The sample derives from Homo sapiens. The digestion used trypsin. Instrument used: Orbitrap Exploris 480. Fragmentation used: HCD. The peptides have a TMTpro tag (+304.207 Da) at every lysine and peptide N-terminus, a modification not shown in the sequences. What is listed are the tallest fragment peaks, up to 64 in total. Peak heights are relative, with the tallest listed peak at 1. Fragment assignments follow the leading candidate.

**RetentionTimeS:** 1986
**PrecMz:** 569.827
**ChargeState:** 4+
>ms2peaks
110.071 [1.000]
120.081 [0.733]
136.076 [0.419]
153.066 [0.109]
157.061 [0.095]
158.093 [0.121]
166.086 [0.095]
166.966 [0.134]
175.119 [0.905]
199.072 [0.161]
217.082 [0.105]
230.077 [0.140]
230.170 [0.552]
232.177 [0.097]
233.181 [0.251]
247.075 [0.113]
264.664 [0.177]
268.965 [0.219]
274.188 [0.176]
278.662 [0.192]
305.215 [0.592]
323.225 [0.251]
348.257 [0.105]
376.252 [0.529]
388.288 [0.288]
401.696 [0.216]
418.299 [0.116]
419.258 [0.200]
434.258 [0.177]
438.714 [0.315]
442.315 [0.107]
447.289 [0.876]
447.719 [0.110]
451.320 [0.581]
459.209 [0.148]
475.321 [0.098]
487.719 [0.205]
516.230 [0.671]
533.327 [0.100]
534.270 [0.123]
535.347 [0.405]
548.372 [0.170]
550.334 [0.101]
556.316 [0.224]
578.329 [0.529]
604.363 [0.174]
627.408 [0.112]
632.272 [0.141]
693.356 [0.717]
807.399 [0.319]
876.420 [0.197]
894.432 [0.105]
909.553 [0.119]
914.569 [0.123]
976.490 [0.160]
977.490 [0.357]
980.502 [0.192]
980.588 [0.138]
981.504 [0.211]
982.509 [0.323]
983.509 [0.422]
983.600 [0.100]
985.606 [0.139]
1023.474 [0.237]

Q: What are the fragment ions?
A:
305.215 → cleaved tag
348.257 → a(1)
376.252 → b(1)
442.315 → y(2)++
447.289 → b(2)
451.320 → y(1)
535.347 → y(4)++
550.334 → a(3)
578.329 → b(3)
627.408 → y(6)++
693.356 → b(4)
807.399 → b(5)
876.420 → b(6)-H2O
894.432 → b(6)
1023.474 → b(7)

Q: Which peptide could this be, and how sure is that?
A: AAMDNSEIAGEKK, probability 0.99

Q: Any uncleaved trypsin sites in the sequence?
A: 1, after K12.

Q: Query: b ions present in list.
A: b1, b2, b3, b4, b5, b6 and b7.

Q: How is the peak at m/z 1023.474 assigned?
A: m/z 1023.474 represents b(7), namely the first 7 residues (AAMDNSE), charge 1+.

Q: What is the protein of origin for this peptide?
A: MICOS complex subunit MIC60 (IMMT, Q16891), residues 258 to 270.